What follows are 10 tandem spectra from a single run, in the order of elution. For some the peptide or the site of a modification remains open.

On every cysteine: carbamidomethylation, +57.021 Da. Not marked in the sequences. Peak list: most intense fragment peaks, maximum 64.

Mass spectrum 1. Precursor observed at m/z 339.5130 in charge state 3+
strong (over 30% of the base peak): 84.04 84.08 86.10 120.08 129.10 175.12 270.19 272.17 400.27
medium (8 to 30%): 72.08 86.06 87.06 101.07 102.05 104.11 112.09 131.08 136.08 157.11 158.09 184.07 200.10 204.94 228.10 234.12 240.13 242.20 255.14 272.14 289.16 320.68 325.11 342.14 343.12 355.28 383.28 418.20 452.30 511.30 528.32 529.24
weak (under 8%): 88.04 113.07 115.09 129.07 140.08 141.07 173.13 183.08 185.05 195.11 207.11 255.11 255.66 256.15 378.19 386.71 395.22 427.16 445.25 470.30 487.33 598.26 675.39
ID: (+26)-SNNFQKPR (0.80)
Annotation:
- y1, 175.12
- y2, 272.17
- y3, 400.27
- y4, 528.32
- y5, 675.39
- y6++, 395.22
- b2, 228.10
- b3, 342.14
- y1-H2O, 157.11
- y1-NH3, 158.09
- y2-NH3, 255.14
- y4-NH3, 511.30
- y4-NH3++, 256.15
- y6-NH3++, 386.71
- b3-NH3, 325.11
- a1, 86.06
- a2, 200.10
- imm(Q-NH3), 84.04
- imm(K-NH3), 84.08
- imm(N), 87.06
- imm(Q), 101.07
- imm(R-NH3), 112.09
- imm(F), 120.08

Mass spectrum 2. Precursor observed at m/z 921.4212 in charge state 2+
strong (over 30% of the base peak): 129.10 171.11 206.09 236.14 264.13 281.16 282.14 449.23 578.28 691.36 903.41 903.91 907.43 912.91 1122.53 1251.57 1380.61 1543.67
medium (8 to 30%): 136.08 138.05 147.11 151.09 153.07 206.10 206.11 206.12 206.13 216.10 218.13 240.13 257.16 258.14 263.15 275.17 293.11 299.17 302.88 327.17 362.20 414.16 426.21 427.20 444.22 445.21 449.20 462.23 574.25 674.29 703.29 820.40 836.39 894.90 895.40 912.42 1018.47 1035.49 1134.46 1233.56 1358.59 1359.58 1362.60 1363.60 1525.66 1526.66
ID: QK(ac)YEESQSELESSQK (0.60); or (ac)-QKYEESQSELESSQK (0.25)
These differ only in where the modification sits.
Annotation under the best match:
- y1, 147.11
- y2, 275.17
- y3, 362.20
- y4, 449.23
- y5, 578.28
- y6, 691.36
- y7, 820.40
- y8, 907.43
- y9, 1035.49
- y10, 1122.53
- y11, 1251.57
- y12, 1380.61
- y13, 1543.67
- b2, 299.17
- b3, 462.23
- y1-H2O, 129.10
- y2-H2O, 257.16
- y2-NH3, 258.14
- y9-NH3, 1018.47
- y11-H2O, 1233.56
- y12-H2O, 1362.60
- y13-H2O, 1525.66
- y13-NH3, 1526.66
- b2-H2O, 281.16
- b2-NH3, 282.14
- b3-H2O, 444.22
- b3-NH3, 445.21
- b4-NH3, 574.25
- b5-NH3, 703.29
- b9-NH3, 1134.46
- p-H2O++, 912.42
- p-NH3++, 912.91
- internal-SQ, 216.10
- internal-YE, 293.11
- imm(Y), 136.08
- y12-H2O M+1, 1363.60

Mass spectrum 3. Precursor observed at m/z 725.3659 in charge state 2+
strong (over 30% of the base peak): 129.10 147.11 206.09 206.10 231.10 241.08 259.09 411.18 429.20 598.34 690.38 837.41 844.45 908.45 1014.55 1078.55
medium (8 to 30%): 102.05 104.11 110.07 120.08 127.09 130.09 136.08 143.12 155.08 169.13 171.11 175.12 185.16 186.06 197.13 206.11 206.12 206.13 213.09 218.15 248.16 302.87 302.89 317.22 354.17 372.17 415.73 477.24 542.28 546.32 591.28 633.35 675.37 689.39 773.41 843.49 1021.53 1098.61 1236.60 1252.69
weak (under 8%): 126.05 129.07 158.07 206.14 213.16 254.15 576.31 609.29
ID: (ac)-SEIGIAM(ox)GSGTAVAK (0.80)
Annotation:
- y1, 147.11
- y2, 218.15
- y3, 317.22
- y6, 546.32
- y7, 633.35
- y8, 690.38
- y9, 837.41
- y10, 908.45
- y11, 1021.53
- y12, 1078.55
- b2, 259.09
- b3, 372.17
- b4, 429.20
- b5, 542.28
- y1-H2O, 129.10
- y1-NH3, 130.09
- y9-CH4SO, 773.41
- y10-CH4SO, 844.45
- y12-CH4SO, 1014.55
- b2-H2O, 241.08
- b3-H2O, 354.17
- b4-H2O, 411.18
- a1, 102.05
- a2, 231.10
- internal-IG-CO, 143.12
- internal-IG, 171.11

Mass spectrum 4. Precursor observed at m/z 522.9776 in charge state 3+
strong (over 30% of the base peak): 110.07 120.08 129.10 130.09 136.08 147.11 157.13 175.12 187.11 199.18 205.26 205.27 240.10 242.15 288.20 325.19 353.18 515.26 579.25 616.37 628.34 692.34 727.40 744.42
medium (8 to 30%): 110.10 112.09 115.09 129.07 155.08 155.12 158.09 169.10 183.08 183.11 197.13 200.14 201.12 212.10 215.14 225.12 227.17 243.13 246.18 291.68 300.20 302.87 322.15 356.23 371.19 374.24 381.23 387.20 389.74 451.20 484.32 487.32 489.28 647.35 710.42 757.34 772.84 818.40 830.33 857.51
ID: (+26)-KKVEAQLQELQVK (0.85)
Calculated mass: 1565.9141 Da | Share of listed intensity explained: 22% | Order not shown by the fragments: K2-A5
Annotation:
- y1, 147.11
- y2, 246.18
- y3, 374.24
- y4, 487.32
- y5, 616.37
- y6, 744.42
- y7, 857.51
- b1, 155.12
- b5++, 291.68
- b6, 710.42
- y1-H2O, 129.10
- y1-NH3, 130.09
- y3-H2O, 356.23
- y6-NH3, 727.40

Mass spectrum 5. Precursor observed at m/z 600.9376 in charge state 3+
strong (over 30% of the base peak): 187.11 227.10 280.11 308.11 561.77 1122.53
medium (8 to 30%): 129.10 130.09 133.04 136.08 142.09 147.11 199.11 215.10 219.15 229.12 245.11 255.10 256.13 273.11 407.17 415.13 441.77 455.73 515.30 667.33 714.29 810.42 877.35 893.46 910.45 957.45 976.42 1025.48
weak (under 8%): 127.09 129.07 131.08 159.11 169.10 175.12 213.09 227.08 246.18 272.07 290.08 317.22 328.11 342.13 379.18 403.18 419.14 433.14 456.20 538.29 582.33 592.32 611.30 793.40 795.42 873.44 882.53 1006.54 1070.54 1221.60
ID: (ac)-TECFVPDDKEEYVK (0.85)
Calculated mass: 1799.7924 Da | Share of listed intensity explained: 40% | Order not shown by the fragments: T1-E2, E11-Y12
Annotation:
- y1, 147.11
- y2, 246.18
- y4, 538.29
- y5, 667.33
- y6, 795.42
- y7, 910.45
- y7++, 455.73
- y8, 1025.48
- y9, 1122.53
- y9++, 561.77
- y10, 1221.60
- y10++, 611.30
- b2, 273.11
- b3, 433.14
- y1-H2O, 129.10
- y1-NH3, 130.09
- b2-H2O, 255.10
- b3-H2O, 415.13
- a2, 245.11
- internal-PDD, 328.11
- internal-CFV, 407.17
- internal-PDDKEE, 714.29
- imm(C(cam)), 133.04
- imm(Y), 136.08

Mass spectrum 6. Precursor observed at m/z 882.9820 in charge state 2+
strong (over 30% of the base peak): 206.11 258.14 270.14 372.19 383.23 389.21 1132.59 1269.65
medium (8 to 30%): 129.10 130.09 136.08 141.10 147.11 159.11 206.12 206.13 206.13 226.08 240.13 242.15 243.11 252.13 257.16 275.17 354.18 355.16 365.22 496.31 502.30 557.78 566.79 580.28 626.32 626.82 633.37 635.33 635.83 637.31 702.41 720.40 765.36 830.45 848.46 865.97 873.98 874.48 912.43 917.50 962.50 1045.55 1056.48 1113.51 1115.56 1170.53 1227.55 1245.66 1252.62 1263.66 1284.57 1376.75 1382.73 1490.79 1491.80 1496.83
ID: (ac)-VQLLHSQNTSLINQK (0.85)
Calculated mass: 1763.9530 Da | Share of listed intensity explained: 69% | Order not shown by the fragments: V1-Q2, S10-L11
Annotation:
- y1, 147.11
- y2, 275.17
- y3, 389.21
- y4, 502.30
- y6, 702.41
- y8, 917.50
- y9, 1045.55
- y10, 1132.59
- y11, 1269.65
- y11++, 635.33
- y12, 1382.73
- b2, 270.14
- b3, 383.23
- b4, 496.31
- b5, 633.37
- b6, 720.40
- b7, 848.46
- b8, 962.50
- b11, 1263.66
- b12, 1376.75
- b13, 1490.79
- y1-H2O, 129.10
- y1-NH3, 130.09
- y2-H2O, 257.16
- y2-NH3, 258.14
- y3-NH3, 372.19
- y10-NH3, 1115.56
- y11-NH3, 1252.62
- y11-H2O++, 626.32
- y11-NH3++, 626.82
- b2-H2O, 252.13
- b3-H2O, 365.22
- b7-H2O, 830.45
- b11-H2O, 1245.66
- a2, 242.15
- p-H2O++, 873.98
- p-NH3++, 874.48
- internal-QN, 243.11
- y11++ M+1, 635.83

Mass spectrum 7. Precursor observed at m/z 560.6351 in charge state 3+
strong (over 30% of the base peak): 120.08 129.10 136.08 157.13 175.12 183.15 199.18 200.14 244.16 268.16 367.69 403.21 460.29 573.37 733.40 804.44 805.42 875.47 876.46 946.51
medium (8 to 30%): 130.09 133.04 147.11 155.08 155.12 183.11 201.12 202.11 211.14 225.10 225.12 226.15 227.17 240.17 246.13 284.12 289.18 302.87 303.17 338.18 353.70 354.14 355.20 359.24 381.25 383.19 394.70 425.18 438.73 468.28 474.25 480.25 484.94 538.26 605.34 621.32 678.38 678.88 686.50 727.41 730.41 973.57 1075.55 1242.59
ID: (+26)-LQISHEAAACITALR (0.90)
Calculated mass: 1678.8825 Da | Share of listed intensity explained: 55% | Order not shown by the fragments: L1-Q2, A13-L14
Annotation:
- y1, 175.12
- y3, 359.24
- y4, 460.29
- y5, 573.37
- y6, 733.40
- y7, 804.44
- y8, 875.47
- y9, 946.51
- y10, 1075.55
- b2, 268.16
- b3, 381.25
- b4, 468.28
- b5, 605.34
- b5++, 303.17
- b6++, 367.69
- b7, 805.42
- b7++, 403.21
- b8, 876.46
- b8++, 438.73
- b9++, 474.25
- b7-NH3++, 394.70
- a2, 240.17
- internal-IS-H2O, 183.11
- internal-IS, 201.12
- internal-SH, 225.10
- internal-ISH, 338.18
- internal-SHE, 354.14
- internal-SHEA, 425.18
- imm(C(cam)), 133.04

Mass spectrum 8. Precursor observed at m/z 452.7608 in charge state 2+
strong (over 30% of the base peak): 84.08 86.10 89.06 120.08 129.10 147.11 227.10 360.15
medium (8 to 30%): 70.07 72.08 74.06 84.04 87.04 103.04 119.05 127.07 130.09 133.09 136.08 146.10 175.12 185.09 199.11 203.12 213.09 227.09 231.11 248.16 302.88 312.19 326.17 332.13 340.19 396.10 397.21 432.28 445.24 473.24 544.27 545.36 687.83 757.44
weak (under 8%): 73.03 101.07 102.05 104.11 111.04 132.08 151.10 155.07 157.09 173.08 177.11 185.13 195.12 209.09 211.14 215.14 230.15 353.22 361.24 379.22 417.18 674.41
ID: no confident match

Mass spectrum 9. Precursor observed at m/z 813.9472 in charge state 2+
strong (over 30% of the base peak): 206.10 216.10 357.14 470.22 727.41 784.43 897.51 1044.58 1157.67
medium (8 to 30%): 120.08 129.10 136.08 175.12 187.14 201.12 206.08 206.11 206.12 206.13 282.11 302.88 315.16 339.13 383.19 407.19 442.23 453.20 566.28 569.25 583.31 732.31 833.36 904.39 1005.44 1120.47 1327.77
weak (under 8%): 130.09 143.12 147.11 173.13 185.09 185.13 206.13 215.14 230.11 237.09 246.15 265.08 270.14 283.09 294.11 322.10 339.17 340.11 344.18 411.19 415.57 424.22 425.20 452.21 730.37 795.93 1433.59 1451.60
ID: (ac)-QEGIIFIGPPSSAIR (0.30)
Annotation:
- y1, 175.12
- y7, 727.41
- y8, 784.43
- y9, 897.51
- y10, 1044.58
- y11, 1157.67
- y13, 1327.77
- b3, 357.14
- b4, 470.22
- b5, 583.31
- b6, 730.37
- b2-H2O, 282.11
- b2-NH3, 283.09
- b3-H2O, 339.13
- b3-NH3, 340.11
- b4-H2O, 452.21
- b4-NH3, 453.20
- b5-NH3, 566.28
- a4, 442.23
- internal-PS, 185.09
- internal-AI, 185.13
- internal-GPPS, 339.17
- imm(F), 120.08

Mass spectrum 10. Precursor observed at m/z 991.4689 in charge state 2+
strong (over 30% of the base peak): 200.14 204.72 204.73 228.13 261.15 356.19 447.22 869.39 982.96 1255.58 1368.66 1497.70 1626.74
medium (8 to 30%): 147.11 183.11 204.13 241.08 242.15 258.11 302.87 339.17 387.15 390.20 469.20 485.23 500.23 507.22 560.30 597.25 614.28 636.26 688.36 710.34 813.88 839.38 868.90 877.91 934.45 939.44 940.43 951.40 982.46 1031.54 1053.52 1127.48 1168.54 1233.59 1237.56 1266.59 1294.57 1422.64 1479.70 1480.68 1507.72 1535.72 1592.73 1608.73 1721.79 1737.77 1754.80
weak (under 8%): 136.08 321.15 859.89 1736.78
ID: NLQEEISDLTEQLGEGGK and a sodium ion in place of a proton (+21.982 Da), position not fixed by the fragments (0.90)
Annotation:
- y1, 147.11
- y2, 204.13
- y3, 261.15
- y4, 390.20
- y5, 447.22
- y6, 560.30
- y7, 688.36
- y8, 839.38
- y9, 940.43
- y10, 1053.52
- y11, 1168.54
- y12, 1255.58
- y13, 1368.66
- y14, 1497.70
- y15, 1626.74
- y15++, 813.88
- y16, 1754.80
- y16++, 877.91
- y17++, 934.45
- b2, 228.13
- b3, 356.19
- b4, 485.23
- b5, 614.28
- b11, 1294.57
- b12, 1422.64
- b13, 1535.72
- b14, 1592.73
- b15, 1721.79
- y12-H2O, 1237.56
- y14-H2O, 1479.70
- y14-NH3, 1480.68
- y15-H2O, 1608.73
- y16-H2O, 1736.78
- y16-NH3, 1737.77
- y16-H2O++, 868.90
- y16-NH3++, 869.39
- b3-NH3, 339.17
- b5-NH3, 597.25
- b6-NH3, 710.34
- a2, 200.14
- a13, 1507.72
- p-H2O++, 982.46
- p-NH3++, 982.96
- internal-LQ, 242.15
- internal-QE, 258.11
- internal-QEE, 387.15
- internal-LQEE, 500.23

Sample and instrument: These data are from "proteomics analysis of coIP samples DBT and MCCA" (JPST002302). Sample species: Mus musculus. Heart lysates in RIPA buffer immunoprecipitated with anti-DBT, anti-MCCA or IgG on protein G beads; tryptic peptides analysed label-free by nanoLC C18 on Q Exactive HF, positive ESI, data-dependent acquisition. Sample conditions: genotype: wild type; treatment: anti-MCCA antibody pull-down. Proteins were cut into peptides with trypsin. Fragmented by HCD.